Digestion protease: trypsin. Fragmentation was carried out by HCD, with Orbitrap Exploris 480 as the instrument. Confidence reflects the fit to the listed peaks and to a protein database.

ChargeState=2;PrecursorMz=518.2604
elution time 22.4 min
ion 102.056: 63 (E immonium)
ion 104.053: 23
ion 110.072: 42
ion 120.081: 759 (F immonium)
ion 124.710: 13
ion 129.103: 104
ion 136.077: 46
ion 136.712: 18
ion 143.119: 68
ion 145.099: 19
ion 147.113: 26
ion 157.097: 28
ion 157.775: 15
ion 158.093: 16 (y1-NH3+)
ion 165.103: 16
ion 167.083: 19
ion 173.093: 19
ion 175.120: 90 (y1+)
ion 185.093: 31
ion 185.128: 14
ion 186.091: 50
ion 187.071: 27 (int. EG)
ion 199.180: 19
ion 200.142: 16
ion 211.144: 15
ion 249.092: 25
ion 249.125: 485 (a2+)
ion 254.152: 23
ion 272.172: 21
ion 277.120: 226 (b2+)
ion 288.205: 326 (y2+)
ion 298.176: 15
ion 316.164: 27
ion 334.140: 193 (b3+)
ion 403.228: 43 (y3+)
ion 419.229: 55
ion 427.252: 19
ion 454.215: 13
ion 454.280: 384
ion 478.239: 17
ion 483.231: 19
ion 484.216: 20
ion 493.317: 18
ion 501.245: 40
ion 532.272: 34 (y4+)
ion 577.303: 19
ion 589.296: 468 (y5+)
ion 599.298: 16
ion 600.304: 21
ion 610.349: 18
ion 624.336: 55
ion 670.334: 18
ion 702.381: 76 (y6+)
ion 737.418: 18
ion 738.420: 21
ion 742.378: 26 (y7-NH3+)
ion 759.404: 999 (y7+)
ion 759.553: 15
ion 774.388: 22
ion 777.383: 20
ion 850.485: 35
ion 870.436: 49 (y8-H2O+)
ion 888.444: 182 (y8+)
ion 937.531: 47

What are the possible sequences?
FEGIGEDLR, 0.99